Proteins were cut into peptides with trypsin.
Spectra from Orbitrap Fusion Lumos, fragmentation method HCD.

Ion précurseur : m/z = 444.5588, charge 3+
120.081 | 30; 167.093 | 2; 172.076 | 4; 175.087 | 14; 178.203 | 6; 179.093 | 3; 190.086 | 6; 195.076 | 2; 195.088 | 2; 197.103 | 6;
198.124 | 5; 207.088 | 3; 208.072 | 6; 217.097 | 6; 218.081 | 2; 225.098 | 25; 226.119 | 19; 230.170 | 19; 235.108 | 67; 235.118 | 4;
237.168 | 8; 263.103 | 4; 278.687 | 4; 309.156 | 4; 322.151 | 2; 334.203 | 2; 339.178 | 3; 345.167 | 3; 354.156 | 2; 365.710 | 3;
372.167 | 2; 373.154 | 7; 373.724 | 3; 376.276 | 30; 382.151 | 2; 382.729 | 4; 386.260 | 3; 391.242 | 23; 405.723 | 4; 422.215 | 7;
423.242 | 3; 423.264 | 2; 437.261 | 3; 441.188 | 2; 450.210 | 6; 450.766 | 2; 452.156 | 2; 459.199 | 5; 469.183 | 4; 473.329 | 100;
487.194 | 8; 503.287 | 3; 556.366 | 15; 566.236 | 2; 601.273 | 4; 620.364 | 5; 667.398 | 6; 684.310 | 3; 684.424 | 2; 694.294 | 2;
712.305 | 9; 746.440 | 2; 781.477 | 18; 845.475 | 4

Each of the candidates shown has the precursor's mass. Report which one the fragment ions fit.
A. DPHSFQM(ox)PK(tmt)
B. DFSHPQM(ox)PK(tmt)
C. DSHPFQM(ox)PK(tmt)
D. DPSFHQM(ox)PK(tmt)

Choice B, DFSHPQM(ox)PK(tmt).

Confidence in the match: very strong
Assignments:
  120.081 imm F
  197.103 int SH-CO
  198.124 int PQ-CO
  207.088 int SH-H2O
  225.098 int SH
  226.119 int PQ
  230.170 whole tag
  235.108 a2
  235.118 int HP
  237.168 y2^2
  263.103 b2
  322.151 int SHP
  354.156 int FSH-H2O
  372.167 int FSH
  373.154 int PQM(ox)
  376.276 y1
  391.242 y5-CH4SO^2
  423.242 y5^2
  450.210 int SHPQ
  459.199 a4
  469.183 b4-H2O
  473.329 y2
  487.194 b4
  556.366 y3-CH4SO
  566.236 b5-H2O
  620.364 y3
  684.310 a6
  684.424 y4-CH4SO
  694.294 b6-H2O
  712.305 b6
  781.477 y5-CH4SO
  845.475 y5